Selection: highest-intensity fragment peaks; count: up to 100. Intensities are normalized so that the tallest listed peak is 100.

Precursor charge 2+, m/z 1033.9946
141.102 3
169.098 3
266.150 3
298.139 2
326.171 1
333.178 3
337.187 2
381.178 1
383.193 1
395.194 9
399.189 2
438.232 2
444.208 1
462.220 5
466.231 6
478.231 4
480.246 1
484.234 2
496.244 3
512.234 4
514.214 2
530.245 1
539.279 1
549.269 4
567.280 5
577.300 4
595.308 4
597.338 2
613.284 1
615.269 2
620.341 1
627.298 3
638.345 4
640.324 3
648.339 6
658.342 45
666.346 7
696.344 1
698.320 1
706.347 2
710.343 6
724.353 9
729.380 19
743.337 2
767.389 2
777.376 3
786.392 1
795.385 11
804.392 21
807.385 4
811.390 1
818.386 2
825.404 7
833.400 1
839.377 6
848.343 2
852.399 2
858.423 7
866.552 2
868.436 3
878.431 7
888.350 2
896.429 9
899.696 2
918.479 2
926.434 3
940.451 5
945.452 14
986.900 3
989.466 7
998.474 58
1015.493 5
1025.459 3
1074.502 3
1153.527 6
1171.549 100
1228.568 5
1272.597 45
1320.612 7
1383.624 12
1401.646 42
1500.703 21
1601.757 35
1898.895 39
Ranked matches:
#1 APPAETVETPESEAPVEGEK, firm
Modifications: none; Monoisotopic mass: 2065.9692 Da; Mass error: +2.7 ppm; Explained intensity: 79%; Bond coverage: 16 of 19; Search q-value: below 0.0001; Neutral mass: 2065.975 Da; Order not fixed by the main ion series: P15-V16, G18-K20
What each peak is:
333.178	y3
462.220	y4
658.342	y6
729.380	y7
858.423	y8
945.452	y9
1074.502	y10
1171.549	y11
1272.597	y12
1401.646	y13
1500.703	y14
1601.757	y15
1898.895	y18
998.474	y19++
169.098	b2
266.150	b3
337.187	b4
466.231	b5
567.280	b6
666.346	b7
795.385	b8
896.429	b9
444.208	y4-H2O
1383.624	y13-H2O
989.466	y19-H2O++
549.269	b6-H2O
648.339	b7-H2O
777.376	b8-H2O
878.431	b9-H2O
141.102	a2
438.232	a5
298.139	int PAE
326.171	int PVE
383.193	int PVEG
395.194	int PPAE
399.189	int PAET
496.244	int PPAET
512.234	int PVEGE
514.214	int PESEA
595.308	int PPAETV
627.298	int PAETVE

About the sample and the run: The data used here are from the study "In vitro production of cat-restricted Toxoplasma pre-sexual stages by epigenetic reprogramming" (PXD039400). The study's record names Homo sapiens and Toxoplasma gondii RH. Experimental condition: strain: RH AP2XII-1 mAID / AP2XI-2 mAID; material: infected human foreskin fibroblast cells; genotype: AP2XII-1 and AP2XI-2 conditional double knockdown (auxin-inducible degron); treatment: indole-3-acetic acid (AP2 depletion); time: 48 h; medium: DMEM with 10% fetal bovine serum. Protease used: trypsin. Instrument | Q Exactive HF.